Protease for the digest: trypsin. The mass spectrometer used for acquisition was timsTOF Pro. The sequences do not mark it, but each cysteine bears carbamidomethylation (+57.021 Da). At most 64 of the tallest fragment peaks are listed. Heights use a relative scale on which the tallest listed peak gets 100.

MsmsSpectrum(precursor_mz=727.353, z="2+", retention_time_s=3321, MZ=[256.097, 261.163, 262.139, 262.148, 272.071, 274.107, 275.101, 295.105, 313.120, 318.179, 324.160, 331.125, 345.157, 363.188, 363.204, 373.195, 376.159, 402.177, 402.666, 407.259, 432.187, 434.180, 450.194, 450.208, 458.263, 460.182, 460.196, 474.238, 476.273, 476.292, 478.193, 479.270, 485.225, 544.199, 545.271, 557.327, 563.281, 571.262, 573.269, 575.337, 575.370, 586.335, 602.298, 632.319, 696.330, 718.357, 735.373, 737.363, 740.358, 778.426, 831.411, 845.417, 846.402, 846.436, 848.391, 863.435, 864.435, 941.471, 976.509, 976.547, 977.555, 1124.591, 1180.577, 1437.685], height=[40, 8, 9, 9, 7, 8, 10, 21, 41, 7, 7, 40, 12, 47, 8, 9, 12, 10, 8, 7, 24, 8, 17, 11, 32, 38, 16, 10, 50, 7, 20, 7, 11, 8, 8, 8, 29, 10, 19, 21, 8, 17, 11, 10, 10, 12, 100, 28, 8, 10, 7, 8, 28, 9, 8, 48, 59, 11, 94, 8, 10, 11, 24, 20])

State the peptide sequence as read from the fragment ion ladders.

A neutral mass of 1452.691 Da follows from the precursor at m/z 727.353 with charge 2+.

Start at 19.018 (water plus a proton) and follow the y series from the C-terminus:
y2 262.139: +243.121 = a gap (could be D + K, or R + S, in either order)
y3 363.188: +101.049 = T
y4 476.273: +113.085 = L/I
y5 575.337: +99.064 = V
y6 735.373: +160.036 = C(+57.02)
y7 863.435: +128.062 = Q
y8 976.509: +113.074 = L/I
Remainder from the last y ion to MH+: 477.19 = a gap, left open

b ions: N-terminus first, starting mass one proton (1.007):
b(n) 274.107: +273.100 = a gap (could be C(+57.02) + L/I, or S + W, in either order)
b(n) 331.125: +57.018 = G
b(n) 478.193: +147.068 = F

Partial sequence: <gap 273.100>GFLQCVLT<gap 243.121>. I and L are not distinguished.

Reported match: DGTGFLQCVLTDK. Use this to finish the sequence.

273.100 Da is DGT, whose residues add up to 273.096.
243.121 Da is DK, whose residues add up to 243.122.
Its calculated mass is 1452.692 Da, and the precursor gives 1452.691.

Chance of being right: 0.99
Assigned peaks:
256.097  b3-H2O
262.139  y2
274.107  b3
313.120  b4-H2O
318.179  internal-GFL
331.125  b4
363.188  y3
458.263  y4-H2O
460.182  b5-H2O
474.238  internal-CVLT
476.273  y4
478.193  b5
557.327  y5-H2O
573.269  b6-H2O
575.337  y5
632.319  y11-H2O 2+
718.357  precursor-H2O 2+
735.373  y6
845.417  y7-H2O
846.402  y7-NH3
863.435  y7
976.509  y8